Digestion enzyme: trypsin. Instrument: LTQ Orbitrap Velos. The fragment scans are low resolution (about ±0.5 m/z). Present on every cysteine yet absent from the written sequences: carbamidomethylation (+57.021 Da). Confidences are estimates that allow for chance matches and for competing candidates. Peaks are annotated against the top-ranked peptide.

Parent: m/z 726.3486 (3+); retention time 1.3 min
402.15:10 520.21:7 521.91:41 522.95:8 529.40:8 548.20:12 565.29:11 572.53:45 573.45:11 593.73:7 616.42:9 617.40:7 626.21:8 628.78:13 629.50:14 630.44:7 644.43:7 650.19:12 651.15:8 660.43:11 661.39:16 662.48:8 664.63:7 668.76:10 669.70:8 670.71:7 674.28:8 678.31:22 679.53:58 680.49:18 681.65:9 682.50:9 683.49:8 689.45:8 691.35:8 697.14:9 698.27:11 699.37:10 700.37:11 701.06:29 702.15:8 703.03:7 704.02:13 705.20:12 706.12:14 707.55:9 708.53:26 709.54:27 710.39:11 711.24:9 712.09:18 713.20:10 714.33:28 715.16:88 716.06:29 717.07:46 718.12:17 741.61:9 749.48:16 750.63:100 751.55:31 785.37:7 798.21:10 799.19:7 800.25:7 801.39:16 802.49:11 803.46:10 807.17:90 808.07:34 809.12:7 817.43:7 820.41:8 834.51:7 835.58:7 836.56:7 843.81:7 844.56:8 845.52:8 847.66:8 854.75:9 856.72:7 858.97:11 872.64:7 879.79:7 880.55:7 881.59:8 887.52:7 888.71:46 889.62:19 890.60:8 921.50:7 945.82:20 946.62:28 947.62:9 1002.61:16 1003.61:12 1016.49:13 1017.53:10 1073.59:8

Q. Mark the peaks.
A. y6 at 817.43; y8++ at 521.91; y9++ at 572.53; y11++ at 679.53; y12++ at 715.16; y13++ at 750.63; y14++ at 807.17; y15++ at 888.71; b4 at 402.15; b5 at 565.29; b6 at 678.31; b8 at 820.41; b9 at 921.50; b6-H2O at 660.43; b6-NH3 at 661.39; b7 or b14++ at 749.48; b6-NH3 iso1 at 662.48

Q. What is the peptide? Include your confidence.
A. DGNDYLAATITPQHLMFNR
Confidence: confident

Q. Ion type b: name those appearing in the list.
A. b4, b5, b6, b8 and b9.